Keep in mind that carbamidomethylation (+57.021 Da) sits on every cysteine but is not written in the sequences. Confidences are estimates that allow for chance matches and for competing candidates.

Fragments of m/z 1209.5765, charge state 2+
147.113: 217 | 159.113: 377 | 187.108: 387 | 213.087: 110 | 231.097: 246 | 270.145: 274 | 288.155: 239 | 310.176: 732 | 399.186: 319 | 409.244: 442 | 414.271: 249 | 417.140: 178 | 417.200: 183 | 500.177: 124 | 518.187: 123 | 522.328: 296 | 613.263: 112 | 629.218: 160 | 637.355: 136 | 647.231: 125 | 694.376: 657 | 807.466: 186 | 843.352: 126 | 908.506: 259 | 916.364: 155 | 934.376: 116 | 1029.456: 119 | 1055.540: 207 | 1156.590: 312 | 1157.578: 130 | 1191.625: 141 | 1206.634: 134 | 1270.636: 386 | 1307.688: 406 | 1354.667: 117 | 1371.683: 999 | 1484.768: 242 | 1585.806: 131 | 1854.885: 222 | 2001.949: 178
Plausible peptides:
#1 SVTEFN(-17.03)GDTITNTM(+15.99)TLGDIVYK | 70%
Neutral mass: 2417.138 Da
Ions assigned: 147.11: y1 | 159.11: a2 | 187.11: b2 | 213.09: int. TE-H2O | 231.10: int. TE | 270.15: b3-H2O | 288.16: b3 | 310.18: y2 | 399.19: b4-H2O | 409.24: y3 | 417.14: int. FN(-17.03)GD | 417.20: b4 | 522.33: y4 | 637.36: y5 | 694.38: y6 | 807.47: y7 | 908.51: y8 | 916.36: b9-H2O | 934.38: b9 | 1029.46: b10-H2O | 1055.54: y9 | 1156.59: y10 | 1206.63: y11-CH4SO | 1270.64: y11 | 1307.69: y12-CH4SO | 1354.67: y12-NH3 | 1371.68: y12 | 1484.77: y13 | 1585.81: y14 | 1854.89: y17 | 2001.95: y18

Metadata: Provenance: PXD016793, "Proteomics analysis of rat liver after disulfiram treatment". Sampled organism(s): Rattus norvegicus. Sample conditions: strain: Sprague-Dawley; material: liver; treatment: disulfiram; dose: 100 mg/kg body weight; medium: standard diet; time: 12 weeks. Digested with trypsin. Setup: Q Exactive, HCD.